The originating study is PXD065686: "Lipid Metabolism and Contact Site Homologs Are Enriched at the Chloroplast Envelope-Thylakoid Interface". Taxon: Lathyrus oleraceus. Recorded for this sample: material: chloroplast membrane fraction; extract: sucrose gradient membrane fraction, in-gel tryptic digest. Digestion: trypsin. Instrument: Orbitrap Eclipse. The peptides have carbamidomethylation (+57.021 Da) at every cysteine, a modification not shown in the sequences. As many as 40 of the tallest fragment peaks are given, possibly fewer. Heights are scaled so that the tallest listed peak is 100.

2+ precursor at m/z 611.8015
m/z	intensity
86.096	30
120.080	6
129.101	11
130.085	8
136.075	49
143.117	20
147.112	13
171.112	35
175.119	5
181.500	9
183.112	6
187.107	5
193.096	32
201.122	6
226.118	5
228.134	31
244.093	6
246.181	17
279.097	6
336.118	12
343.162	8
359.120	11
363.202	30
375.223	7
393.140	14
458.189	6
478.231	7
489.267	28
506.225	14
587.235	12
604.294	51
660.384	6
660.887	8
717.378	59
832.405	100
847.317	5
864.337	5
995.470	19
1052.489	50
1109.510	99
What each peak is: 147.112: y1, 246.181: y2, 375.223: y3, 489.267: y4, 604.294: y5, 717.378: y6, 832.405: y7, 995.470: y8, 1052.489: y9, 1109.510: y10, 171.112: b2, 228.134: b3, 506.225: b5, 129.101: y1-H2O, 130.085: y1-NH3, 143.117: a2, 478.231: a5, 244.093: internal-NE, 279.097: internal-YD, 336.118: internal-GYD, 343.162: internal-IDN, 359.120: internal-DNE, 393.140: internal-GGYD, 458.189: internal-DIDN, 86.096: immonium L/I, 136.075: immonium Y
Leading candidate: LGGYDIDNEVK
Match confidence: confident, 99%
Other possibilities: nothing close
Modifications: none; Chemical formula: C53H83N13O20; Theoretical neutral mass: 1221.5877 Da; Error: +0.6 ppm; Backbone bonds with an ion: 10 of 10; Protein match: VDE lipocalin domain-containing protein (KIW84_071368, A0A9D4VIM2); Species: Pisum sativum; Residues the ladder does not order: none